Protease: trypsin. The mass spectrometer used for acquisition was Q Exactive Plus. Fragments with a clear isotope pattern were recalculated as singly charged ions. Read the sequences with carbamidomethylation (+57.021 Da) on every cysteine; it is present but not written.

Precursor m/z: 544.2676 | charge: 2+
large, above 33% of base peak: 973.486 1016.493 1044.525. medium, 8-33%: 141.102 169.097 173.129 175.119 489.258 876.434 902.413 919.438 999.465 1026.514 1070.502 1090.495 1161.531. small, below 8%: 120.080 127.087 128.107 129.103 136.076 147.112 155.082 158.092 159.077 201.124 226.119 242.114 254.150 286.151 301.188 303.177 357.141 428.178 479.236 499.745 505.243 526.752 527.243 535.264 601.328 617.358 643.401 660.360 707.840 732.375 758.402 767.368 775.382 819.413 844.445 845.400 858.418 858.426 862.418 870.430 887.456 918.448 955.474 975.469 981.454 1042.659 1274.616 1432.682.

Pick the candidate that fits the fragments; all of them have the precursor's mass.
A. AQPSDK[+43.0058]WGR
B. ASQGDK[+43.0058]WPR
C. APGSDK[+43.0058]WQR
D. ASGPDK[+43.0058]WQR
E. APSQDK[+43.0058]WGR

Choose C, APGSDK[+43.0058]WQR. The b and y ion matches total 2 for A, 3 for B, 11 for C, 8 for D and 4 for E.

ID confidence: 0.90
Assigned peaks: 1016.493 -> y8, 999.465 -> y8-17, 919.438 -> y7, 141.102 -> a2, 902.413 -> y7-17, 175.119 -> y1, 169.097 -> b2, 489.258 -> y3, 660.360 -> y4, 303.177 -> y2, 357.141 -> int(PGSD), 775.382 -> y5, 862.418 -> y6, 286.151 -> y2-17, 242.114 -> int(PGS), 226.119 -> b3, 499.745 -> y8-18^2+, 428.178 -> b5, 535.264 -> prec-18^2+, 158.092 -> y1-17